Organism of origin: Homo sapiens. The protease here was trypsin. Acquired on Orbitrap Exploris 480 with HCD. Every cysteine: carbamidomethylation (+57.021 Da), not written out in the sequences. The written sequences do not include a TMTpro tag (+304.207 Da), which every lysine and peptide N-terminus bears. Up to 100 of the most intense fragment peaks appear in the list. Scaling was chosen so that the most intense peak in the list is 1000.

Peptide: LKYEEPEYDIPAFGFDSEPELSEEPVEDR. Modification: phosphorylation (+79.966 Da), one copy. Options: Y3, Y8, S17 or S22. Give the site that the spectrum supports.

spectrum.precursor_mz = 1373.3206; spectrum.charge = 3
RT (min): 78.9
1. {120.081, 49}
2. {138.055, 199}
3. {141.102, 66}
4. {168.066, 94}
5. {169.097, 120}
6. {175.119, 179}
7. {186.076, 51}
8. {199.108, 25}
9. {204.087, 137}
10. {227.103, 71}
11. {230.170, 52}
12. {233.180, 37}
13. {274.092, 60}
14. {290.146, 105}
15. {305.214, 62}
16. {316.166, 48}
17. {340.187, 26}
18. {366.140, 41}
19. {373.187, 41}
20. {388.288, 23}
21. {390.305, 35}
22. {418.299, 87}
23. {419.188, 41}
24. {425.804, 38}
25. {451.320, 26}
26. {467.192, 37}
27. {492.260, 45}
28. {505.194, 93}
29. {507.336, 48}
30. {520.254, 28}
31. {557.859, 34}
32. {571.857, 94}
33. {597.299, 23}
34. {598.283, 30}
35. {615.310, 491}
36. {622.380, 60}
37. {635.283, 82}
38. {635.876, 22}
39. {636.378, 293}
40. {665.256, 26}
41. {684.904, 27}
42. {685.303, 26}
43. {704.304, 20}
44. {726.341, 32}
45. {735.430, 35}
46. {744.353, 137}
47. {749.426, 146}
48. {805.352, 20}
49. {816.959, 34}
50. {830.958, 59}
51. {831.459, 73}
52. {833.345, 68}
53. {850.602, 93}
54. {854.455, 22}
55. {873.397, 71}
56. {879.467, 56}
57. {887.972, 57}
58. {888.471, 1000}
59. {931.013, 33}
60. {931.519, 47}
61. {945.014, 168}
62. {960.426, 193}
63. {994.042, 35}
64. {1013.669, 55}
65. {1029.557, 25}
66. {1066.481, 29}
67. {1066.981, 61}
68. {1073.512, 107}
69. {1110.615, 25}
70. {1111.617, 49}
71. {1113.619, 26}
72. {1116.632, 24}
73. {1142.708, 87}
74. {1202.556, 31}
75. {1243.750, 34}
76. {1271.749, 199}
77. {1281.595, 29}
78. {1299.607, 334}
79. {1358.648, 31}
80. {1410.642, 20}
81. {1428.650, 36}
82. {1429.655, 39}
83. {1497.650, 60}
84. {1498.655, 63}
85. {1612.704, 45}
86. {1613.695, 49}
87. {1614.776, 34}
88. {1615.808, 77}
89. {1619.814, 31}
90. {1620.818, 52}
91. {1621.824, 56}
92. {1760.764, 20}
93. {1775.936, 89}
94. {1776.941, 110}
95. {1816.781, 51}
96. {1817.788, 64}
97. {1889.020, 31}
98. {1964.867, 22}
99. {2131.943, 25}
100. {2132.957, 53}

The site is S17: LKYEEPEYDIPAFGFDS[Phospho]EPELSEEPVEDR. The modification must be on S17, not on S22, to fit y8 at 960.426, y9 at 1073.512 and y11 at 1299.607. b9^2 at 888.471, b10^2 at 945.014 and b9 at 1775.936 will fit S17 but will not fit Y8. It is S17, and not Y3, that fits b5^2 at 636.378, b9^2 at 888.471 and b5 at 1271.749.

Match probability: 0.99
What each peak is: {"imm. F": 120.081, "internal-PA-CO": 141.102, "internal-PA": 169.097, "y1": 175.119, "internal-EP-CO": 199.108, "internal-EP": 227.103, "y2": 290.146, "cleaved tag": 305.214, "internal-PAF": 316.166, "internal-PEL": 340.187, "internal-PAFG": 373.187, "a1": 390.305, "b1": 418.299, "y3": 419.188, "b2^2": 425.804, "internal-FGFD": 467.192, "internal-PEYD": 505.194, "b3^2": 507.336, "internal-PAFGF": 520.254, "b4^2": 571.857, "y5-H2O": 597.299, "y5-NH3": 598.283, "y5": 615.310, "internal-PAFGFD": 635.283, "b5^2": 636.378, "b6^2": 684.904, "internal-PELSEE": 685.303, "y6-H2O": 726.341, "y6": 744.353, "b7^2": 749.426, "b8^2": 830.958, "b8^2+i": 831.459, "b2": 850.602, "internal-KYEE": 854.455, "y7": 873.397, "b9-H2O^2": 879.467, "b9^2": 888.471, "b10^2": 945.014, "y8": 960.426, "b3": 1013.669, "y19-H3PO4^2": 1066.481, "y19-H3PO4^2+i": 1066.981, "y9": 1073.512, "b4": 1142.708, "y10": 1202.556, "a5": 1243.750, "b5": 1271.749, "y11-H2O": 1281.595, "y11": 1299.607, "y12-H2O": 1410.642, "y12": 1428.650, "y12+i": 1429.655, "y14-H3PO4": 1612.704, "y14-H3PO4+i": 1613.695, "b22-NH3^2": 1614.776, "b9": 1775.936, "b9+i": 1776.941, "y16-H3PO4": 1816.781, "y16-H3PO4+i": 1817.788, "b10": 1889.020, "y19-H3PO4": 2131.943, "y19-H3PO4+i": 2132.957}